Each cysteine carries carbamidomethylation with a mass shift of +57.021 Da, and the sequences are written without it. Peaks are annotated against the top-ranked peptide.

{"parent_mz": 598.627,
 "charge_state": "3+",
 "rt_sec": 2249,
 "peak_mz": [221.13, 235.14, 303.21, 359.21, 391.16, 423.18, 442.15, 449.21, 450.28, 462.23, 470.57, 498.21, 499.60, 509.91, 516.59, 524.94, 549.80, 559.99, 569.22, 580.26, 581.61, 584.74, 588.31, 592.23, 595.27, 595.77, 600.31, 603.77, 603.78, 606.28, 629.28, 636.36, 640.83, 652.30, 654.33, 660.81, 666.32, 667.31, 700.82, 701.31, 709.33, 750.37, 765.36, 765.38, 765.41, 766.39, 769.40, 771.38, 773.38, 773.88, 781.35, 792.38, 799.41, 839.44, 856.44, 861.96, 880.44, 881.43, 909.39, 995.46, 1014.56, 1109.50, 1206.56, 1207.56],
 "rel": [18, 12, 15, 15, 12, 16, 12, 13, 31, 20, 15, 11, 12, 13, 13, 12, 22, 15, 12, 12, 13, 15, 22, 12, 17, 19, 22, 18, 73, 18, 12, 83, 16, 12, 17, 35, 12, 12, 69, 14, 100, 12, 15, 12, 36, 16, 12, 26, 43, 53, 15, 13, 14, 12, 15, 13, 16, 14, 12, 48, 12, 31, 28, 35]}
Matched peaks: 303.21 -> y2+ +KR; 450.28 -> y3+ +F; 636.36 -> y4+ +W; 765.41 -> y5+ +E; 880.44 -> y6+ +D; 995.46 -> y7+ +D; 1109.50 -> y8+ +N; 1206.56 -> y9+ +P; 603.78 -> y9++; 660.81 -> y10++ +N; 709.33 -> y11++ +P; 773.38 -> y12++ +K; 588.31 -> b5+; 799.41 -> b7+ +PN; 595.27 -> y9-NH3++; 652.30 -> y10-NH3++; 700.82 -> y11-NH3++; 359.21 -> b3-H2O+; 449.21 -> b8-NH3++; 221.13 -> a2+; 595.77 -> y9-NH3++ isotope; 773.88 -> y12++ isotope; 1207.56 -> y9+ isotope
Top hit: TFKPNPNDDEWFKR, probability 99%
PTMs: none; Molecular formula: C82H116N22O24; Calculated monoisotopic mass: 1792.8533 Da; Share of listed intensity explained: 58%; Cleavages seen: 11 of 13; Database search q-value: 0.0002; Observed mass: 1792.859 Da

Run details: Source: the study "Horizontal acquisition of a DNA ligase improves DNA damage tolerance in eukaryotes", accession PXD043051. Organism of origin: Adineta vaga. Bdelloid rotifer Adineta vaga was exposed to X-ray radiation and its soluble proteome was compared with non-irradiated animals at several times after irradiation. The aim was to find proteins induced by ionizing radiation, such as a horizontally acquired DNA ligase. Conditions of this sample: material: whole animal soluble protein extract. The digesting enzyme was trypsin. Source instrument: timsTOF Pro.